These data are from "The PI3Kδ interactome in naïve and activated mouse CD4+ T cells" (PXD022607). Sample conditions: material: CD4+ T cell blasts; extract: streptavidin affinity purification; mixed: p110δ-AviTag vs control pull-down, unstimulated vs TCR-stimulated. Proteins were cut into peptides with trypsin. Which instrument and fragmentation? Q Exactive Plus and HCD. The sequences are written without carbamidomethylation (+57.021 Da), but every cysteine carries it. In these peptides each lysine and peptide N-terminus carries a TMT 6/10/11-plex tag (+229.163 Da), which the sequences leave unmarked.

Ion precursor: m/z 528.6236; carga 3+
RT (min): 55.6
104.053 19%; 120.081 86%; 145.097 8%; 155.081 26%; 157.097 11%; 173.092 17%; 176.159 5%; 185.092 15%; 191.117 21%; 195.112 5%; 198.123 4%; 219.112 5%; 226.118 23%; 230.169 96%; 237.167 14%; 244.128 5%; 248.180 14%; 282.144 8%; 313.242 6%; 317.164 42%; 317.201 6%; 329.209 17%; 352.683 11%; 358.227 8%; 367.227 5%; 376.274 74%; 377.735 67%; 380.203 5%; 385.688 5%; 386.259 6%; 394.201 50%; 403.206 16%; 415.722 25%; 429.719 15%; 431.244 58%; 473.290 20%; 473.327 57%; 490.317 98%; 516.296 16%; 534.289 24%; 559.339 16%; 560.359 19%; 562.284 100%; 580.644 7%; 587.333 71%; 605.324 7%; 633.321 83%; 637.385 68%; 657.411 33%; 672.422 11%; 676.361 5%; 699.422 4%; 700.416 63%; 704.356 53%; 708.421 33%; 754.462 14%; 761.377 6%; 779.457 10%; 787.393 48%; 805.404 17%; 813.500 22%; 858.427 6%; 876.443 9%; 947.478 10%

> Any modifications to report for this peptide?
Nope.

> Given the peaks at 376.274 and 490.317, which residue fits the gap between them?
The step is 114.043; asparagine (N) has residue mass 114.043 and matches it.

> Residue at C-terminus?
K (lysine).

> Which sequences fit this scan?
SNMAATAAFNK (0.99)

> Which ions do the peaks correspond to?
104.053 → imm M
120.081 → imm F
145.097 → internal AT-CO
155.081 → internal AT-H2O
173.092 → internal AT
191.117 → internal AF-CO
219.112 → internal AF
226.118 → internal AAT-H2O
230.169 → cleaved tag
244.128 → internal AAT
317.201 → b_1
376.274 → y_1
431.244 → b_2
473.290 → y_2-NH3
490.317 → y_2
534.289 → a_3
562.284 → b_3
605.324 → a_4
633.321 → b_4
637.385 → y_3
676.361 → a_5
704.356 → b_5
708.421 → y_4
779.457 → y_5
787.393 → b_6-H2O
805.404 → b_6
858.427 → b_7-H2O
876.443 → b_7
947.478 → b_8

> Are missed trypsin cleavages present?
Count: 0.